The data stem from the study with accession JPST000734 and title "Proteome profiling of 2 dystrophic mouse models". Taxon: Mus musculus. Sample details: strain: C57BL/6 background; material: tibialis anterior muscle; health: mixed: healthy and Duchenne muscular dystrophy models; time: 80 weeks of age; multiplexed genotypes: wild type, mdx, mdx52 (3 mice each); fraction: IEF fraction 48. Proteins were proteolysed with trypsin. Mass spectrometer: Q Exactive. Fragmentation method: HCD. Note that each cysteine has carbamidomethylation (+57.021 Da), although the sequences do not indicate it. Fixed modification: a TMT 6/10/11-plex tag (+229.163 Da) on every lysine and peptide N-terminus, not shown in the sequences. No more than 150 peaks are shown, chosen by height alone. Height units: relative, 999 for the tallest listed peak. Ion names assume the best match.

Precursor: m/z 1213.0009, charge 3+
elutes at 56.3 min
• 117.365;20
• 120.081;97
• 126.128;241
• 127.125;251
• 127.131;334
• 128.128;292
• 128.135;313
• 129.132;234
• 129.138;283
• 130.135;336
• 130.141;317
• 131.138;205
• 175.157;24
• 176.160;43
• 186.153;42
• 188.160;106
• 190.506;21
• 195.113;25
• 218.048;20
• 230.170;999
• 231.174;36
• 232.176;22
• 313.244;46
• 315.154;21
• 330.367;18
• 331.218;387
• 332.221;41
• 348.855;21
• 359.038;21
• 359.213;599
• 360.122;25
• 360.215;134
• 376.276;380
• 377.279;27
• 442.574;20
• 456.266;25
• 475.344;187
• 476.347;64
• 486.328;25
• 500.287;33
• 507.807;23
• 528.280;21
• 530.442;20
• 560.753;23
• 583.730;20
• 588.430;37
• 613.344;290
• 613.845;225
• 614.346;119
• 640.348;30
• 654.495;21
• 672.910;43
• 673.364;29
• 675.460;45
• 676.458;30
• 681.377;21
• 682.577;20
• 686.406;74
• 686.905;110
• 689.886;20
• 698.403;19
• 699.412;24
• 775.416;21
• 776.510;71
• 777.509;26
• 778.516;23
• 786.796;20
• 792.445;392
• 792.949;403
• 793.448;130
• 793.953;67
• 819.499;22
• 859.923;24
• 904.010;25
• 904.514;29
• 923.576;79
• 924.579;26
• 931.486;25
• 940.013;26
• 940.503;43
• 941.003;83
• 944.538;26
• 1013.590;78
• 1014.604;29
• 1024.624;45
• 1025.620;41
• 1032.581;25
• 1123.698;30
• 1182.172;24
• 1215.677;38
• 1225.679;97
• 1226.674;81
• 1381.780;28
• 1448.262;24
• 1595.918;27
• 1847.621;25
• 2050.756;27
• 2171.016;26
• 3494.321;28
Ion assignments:
| m/z | ion |
|---|---|
| 376.28 | y_1 +K |
| 475.34 | y_2 +V |
| 588.43 | y_3 +I |
| 675.46 | y_4 +S |
| 776.51 | y_5 +T |
| 923.58 | y_6 +F |
| 1024.62 | y_7 +T |
| 1123.70 | y_8 +V |
| 1381.78 | y_11 +GSN |
| 1595.92 | y_13 +LT |
| 359.21 | b_1 +E |
| 456.27 | b_2 +P |
| 640.35 | b_4 +PS |
| 686.41 | b_8^2 |
| 792.45 | b_10^2 +PD |
| 331.22 | a_1 |
| 195.11 | internal PP |
| 360.12 | internal DPM[Oxidation] |
| 486.33 | internal QK |
| 528.28 | internal PPSFV |
| 698.40 | internal QKPD |
| 120.08 | Imm-F |
| 230.17 | intact tag |
| 126.13 | reporter |
| 127.13 | reporter |
| 127.13 | reporter |
| 128.13 | reporter |
| 128.14 | reporter |
| 129.13 | reporter |
| 129.14 | reporter |
| 130.14 | reporter |
| 130.14 | reporter |
| 131.14 | reporter |
| 231.17 | intact tag isotope |
| 332.22 | a_1 isotope |
| 360.22 | b_1 isotope |
| 377.28 | y_1 isotope |
| 476.35 | y_2 isotope |
| 676.46 | y_4 isotope |
| 686.91 | b_8^2 isotope |
| 777.51 | y_5 isotope |
| 778.52 | y_5 2nd isotope |
| 792.95 | b_10^2 isotope |
| 793.45 | b_10^2 2nd isotope |
| 793.95 | b_10^2 3rd isotope |
| 924.58 | y_6 isotope |
| 1025.62 | y_7 isotope |
Peptide: EPPSFVQKPDPM[Oxidation]DVLTGSNVTFTSIVK
Chance of being right: 99%
Modifications: oxidation on M12
Molecular formula: C156[13C]12H269N34[15N]3O49S
Explained intensity: 77%
Cleavages seen: 15 of 26
Protein match: Titin (Ttn, A2ASS6)
Taxon: Mus musculus
Observed mass: 3635.981 Da